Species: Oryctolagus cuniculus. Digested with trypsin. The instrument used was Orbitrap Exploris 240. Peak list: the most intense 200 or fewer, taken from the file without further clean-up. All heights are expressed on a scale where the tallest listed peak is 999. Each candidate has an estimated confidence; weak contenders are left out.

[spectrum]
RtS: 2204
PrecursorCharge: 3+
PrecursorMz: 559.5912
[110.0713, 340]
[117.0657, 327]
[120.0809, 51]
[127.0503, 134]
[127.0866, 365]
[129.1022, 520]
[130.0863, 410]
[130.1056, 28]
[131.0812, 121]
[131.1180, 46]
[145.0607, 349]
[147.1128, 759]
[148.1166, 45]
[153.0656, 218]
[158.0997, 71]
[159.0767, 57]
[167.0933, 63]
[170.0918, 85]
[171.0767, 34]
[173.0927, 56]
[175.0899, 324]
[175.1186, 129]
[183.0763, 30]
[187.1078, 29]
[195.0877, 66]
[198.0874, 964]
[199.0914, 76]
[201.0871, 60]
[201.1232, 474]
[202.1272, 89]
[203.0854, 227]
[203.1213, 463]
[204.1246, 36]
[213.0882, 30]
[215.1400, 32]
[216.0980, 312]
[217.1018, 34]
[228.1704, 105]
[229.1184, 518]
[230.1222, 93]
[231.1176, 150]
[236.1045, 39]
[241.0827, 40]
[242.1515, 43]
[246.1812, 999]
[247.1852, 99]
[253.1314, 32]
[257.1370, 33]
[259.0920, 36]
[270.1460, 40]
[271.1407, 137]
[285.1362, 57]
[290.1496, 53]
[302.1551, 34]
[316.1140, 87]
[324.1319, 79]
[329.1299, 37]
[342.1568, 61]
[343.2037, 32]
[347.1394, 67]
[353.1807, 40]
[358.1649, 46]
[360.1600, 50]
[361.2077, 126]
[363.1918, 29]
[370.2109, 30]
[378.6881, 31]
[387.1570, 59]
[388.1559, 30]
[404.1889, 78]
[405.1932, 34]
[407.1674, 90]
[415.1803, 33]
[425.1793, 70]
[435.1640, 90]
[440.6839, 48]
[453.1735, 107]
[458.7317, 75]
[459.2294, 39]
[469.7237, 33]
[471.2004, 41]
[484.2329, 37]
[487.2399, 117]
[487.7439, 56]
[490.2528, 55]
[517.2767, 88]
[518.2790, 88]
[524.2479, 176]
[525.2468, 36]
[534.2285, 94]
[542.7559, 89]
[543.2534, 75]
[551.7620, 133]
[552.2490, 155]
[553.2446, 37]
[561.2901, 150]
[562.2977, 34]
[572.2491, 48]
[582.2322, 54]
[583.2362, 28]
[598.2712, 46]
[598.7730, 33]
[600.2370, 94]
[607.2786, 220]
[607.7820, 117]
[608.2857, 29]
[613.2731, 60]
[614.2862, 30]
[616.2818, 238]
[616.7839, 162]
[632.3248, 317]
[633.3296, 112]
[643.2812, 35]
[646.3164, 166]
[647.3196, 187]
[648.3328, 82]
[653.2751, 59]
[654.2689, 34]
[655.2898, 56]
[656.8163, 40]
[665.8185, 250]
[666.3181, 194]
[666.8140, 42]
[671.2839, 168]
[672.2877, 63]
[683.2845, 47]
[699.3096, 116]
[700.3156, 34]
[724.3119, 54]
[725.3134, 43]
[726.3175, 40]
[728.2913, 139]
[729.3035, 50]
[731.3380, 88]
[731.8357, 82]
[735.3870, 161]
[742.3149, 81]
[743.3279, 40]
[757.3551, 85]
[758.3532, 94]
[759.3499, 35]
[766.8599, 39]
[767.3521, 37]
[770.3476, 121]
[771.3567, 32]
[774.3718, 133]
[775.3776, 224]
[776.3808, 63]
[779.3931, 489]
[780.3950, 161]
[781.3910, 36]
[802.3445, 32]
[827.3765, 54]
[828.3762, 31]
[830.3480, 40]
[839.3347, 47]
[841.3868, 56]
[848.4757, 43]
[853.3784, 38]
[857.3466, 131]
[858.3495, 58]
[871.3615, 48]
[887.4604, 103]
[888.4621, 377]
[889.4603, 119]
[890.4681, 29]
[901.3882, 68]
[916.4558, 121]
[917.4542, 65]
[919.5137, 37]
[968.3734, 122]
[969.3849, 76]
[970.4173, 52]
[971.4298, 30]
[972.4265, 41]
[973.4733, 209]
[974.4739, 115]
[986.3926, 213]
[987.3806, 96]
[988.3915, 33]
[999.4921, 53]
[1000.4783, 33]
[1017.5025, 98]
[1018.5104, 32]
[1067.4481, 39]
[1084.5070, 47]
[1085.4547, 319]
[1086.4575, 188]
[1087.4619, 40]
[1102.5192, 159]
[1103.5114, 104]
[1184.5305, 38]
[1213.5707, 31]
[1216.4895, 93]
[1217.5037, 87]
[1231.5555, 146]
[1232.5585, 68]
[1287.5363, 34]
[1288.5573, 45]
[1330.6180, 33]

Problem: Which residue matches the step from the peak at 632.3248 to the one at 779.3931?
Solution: For a gap of 147.0683, the match is phenylalanine (F), with residue mass 147.0684.

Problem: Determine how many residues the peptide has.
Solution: Residues: 16.

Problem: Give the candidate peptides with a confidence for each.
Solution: GSAMVEEGHFAAEDVK [firm]

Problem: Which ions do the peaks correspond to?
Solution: 147.1128: y1, 246.1812: y2, 361.2077: y3, 490.2528: y4, 561.2901: y5, 632.3248: y6, 779.3931: y7, 916.4558: y8, 458.7317: y8^2, 973.4733: y9, 487.2399: y9^2, 1102.5192: y10, 551.7620: y10^2, 1231.5555: y11, 616.2818: y11^2, 1330.6180: y12, 665.8185: y12^2, 731.3380: y13^2, 766.8599: y14^2, 145.0607: b2, 216.0980: b3, 347.1394: b4, 129.1022: y1-18, 130.0863: y1-17, 228.1704: y2-18, 1084.5070: y10-18, 542.7559: y10-18^2, 607.2786: y11-18^2, 656.8163: y12-18^2, 127.0503: b2-18, 198.0874: b3-18, 329.1299: b4-18, 440.6839: b9-18^2, 117.0657: a2, 131.0812: int. SA-28, 159.0767: int. SA, 167.0933: int. GH-28, 173.0927: int. AE-28, 175.0899: int. AM-28, 183.0763: int. AE-18, 195.0877: int. GH, 201.0871: int. AE, 203.0854: int. AM, 203.1213: int. MV-28, 231.1176: int. MV, 241.0827: int. EE-18, 259.0920: int. EE, 285.1362: int. HF, 290.1496: int. FAA, 302.1551: int. AMV, 316.1140: int. EEG, 324.1319: int. EGH, 342.1568: int. GHF, 360.1600: int. MVE, 415.1803: int. VEEG, 453.1735: int. EEGH, 471.2004: int. EGHF, 110.0713: Imm-H, 120.0809: Imm-F, 130.1056: y1-18 M+1, 148.1166: y1 M+1, 199.0914: b3-18 M+1, 204.1246: int. MV-28 M+1, 217.1018: b3 M+1, 247.1852: y2 M+1, 459.2294: y8^2 M+1, 487.7439: y9^2 M+1, 543.2534: y10-18^2 M+1, 562.2977: y5 M+1, 607.7820: y11-18^2 M+1, 608.2857: y11-18^2 M+2, 616.7839: y11^2 M+1, 633.3296: y6 M+1, 666.3181: y12^2 M+1, 666.8140: y12^2 M+2, 731.8357: y13^2 M+1, 780.3950: y7 M+1, 917.4542: y8 M+1, 974.4739: y9 M+1, 1232.5585: y11 M+1
Probably mixed in: VELQELNDR, charge 2, m/z 558.29; its peaks: 175.1186: y1, 229.1184: b2, 404.1889: y3, 517.2767: y4, 646.3164: y5, 774.3718: y6, 887.4604: y7